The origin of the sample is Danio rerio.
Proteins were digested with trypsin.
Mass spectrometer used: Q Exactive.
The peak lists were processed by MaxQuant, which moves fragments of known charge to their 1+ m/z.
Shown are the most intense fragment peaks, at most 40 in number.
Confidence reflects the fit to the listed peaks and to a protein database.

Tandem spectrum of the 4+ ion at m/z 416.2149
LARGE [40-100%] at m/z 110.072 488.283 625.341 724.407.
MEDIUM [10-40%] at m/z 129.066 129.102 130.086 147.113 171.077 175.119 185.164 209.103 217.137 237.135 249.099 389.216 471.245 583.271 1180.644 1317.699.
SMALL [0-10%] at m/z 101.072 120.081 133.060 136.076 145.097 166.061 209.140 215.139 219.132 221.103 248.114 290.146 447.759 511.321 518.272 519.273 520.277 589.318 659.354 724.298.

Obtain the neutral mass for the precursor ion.
From (m/z − 1.00728) × 4 we get 1660.830 Da.

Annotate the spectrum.
- y1 +R, 175.119
- y2 +D, 290.146
- y3 +V, 389.216
- y4 +V, 488.283
- y5 +H, 625.341
- y6 +V, 724.407
- y8(2+) +GI, 447.759
- y11 +ATN, 1180.644
- y12 +H, 1317.699
- y12(2+), 659.354
- internal HA, 209.103
- internal VH-CO, 209.140
- internal VH, 237.135
- imm. Q, 101.072
- imm. H, 110.072

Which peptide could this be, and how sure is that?
TDQHATNGIVHVVDR
Conf.: 0.99
Competing matches: none found

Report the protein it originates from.
Transforming growth factor-beta-induced protein ig-h3 (tgfbi, Q7T1R2), residues 213 to 227.

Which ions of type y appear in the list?
y1, y2, y3, y4, y5, y6, y8, y11 and y12.